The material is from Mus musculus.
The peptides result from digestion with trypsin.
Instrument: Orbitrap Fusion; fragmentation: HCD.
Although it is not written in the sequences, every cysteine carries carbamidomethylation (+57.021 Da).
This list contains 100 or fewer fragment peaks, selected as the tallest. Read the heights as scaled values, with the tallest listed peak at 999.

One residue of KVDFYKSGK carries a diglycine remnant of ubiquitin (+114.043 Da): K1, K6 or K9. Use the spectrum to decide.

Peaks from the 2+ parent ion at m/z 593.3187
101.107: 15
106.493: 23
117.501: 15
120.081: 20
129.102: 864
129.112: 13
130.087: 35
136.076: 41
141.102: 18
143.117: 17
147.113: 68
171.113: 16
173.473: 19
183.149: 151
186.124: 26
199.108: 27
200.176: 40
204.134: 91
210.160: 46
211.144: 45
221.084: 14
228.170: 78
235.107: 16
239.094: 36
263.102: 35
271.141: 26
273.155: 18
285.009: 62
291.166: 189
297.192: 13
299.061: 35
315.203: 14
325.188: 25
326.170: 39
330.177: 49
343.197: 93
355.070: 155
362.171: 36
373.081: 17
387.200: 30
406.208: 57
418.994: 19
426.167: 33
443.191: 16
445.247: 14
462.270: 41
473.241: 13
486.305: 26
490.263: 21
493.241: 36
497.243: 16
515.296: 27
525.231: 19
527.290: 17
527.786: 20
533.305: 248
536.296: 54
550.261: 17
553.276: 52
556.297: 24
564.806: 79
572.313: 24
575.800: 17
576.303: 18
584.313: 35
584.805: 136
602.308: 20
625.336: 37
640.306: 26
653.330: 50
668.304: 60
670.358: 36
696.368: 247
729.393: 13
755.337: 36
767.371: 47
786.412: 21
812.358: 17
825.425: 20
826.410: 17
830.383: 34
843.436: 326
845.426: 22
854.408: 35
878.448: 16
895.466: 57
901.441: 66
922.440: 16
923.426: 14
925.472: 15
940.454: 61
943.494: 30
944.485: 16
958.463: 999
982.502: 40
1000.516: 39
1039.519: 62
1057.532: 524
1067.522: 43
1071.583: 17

Ion(s) y1 at 147.113, y2 at 204.134 and y3 at 291.166: match for K6, no match for K9. Agreement with y6 at 843.436, y7 at 958.463 and y8 at 1057.532 is found for K6 but not for K1. The site is K6, and the peptide is written KVDFYK[GG]SGK.

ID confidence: 99%
Annotated peaks: 147.113 -> y1; 204.134 -> y2; 291.166 -> y3; 533.305 -> y4; 696.368 -> y5; 843.436 -> y6; 958.463 -> y7; 1057.532 -> y8; 228.170 -> b2; 343.197 -> b3; 490.263 -> b4; 653.330 -> b5; 895.466 -> b6; 982.502 -> b7; 1039.519 -> b8; 129.102 -> y1-H2O; 130.087 -> y1-NH3; 186.124 -> y2-H2O; 273.155 -> y3-H2O; 515.296 -> y4-H2O; 825.425 -> y6-H2O; 826.410 -> y6-NH3; 940.454 -> y7-H2O; 210.160 -> b2-H2O; 211.144 -> b2-NH3; 325.188 -> b3-H2O; 326.170 -> b3-NH3; 473.241 -> b4-NH3; 878.448 -> b6-NH3; 101.107 -> a1; 200.176 -> a2; 315.203 -> a3; 462.270 -> a4; 625.336 -> a5; 584.313 -> precursor-H2O 2+; 584.805 -> precursor-NH3 2+; 235.107 -> int DF-CO; 263.102 -> int DF; 330.177 -> int K[GG]S; 362.171 -> int VDF; 387.200 -> int K[GG]SG; 406.208 -> int YK[GG]; 426.167 -> int DFY; 493.241 -> int YK[GG]S; 525.231 -> int VDFY; 550.261 -> int YK[GG]SG; 553.276 -> int FYK[GG]; 640.306 -> int FYK[GG]S; 668.304 -> int DFYK[GG]; 120.081 -> immonium F; 136.076 -> immonium Y